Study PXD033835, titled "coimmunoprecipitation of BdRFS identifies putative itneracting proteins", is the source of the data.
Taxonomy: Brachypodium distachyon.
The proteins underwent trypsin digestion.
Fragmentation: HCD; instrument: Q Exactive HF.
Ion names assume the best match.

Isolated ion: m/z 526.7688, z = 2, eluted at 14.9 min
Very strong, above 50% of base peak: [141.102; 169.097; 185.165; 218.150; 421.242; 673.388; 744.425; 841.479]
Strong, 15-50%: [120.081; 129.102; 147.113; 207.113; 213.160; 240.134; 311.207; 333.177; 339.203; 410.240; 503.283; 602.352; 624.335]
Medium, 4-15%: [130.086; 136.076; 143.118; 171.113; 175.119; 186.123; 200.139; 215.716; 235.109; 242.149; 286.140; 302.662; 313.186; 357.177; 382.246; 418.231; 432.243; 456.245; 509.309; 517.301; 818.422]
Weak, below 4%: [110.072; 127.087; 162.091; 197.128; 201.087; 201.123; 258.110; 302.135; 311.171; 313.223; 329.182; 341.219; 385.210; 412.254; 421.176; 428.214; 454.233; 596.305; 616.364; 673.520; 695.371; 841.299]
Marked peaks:
147.113: y1
218.150: y2
418.231: y4
517.301: y5
616.364: y6
818.422: y8
235.109: b2
129.102: y1-H2O
130.086: y1-NH3
200.139: y2-H2O
201.123: y2-NH3
329.182: y3-H2O
207.113: a2
120.081: Imm-F
Best match: SFSDVVAEAK [99%]
Modified residues: none; Chemical formula: C46H73N11O17; Calculated mass: 1051.5186 Da; Error: +4.2 ppm; Matched intensity: 21%; Protein: ACT domain-containing protein (LOC100835465, I1IP61); Residues: 748-757; Measured neutral mass: 1051.523 Da; Stretches of unproven order: S1-F2, S3-D4, A7-E8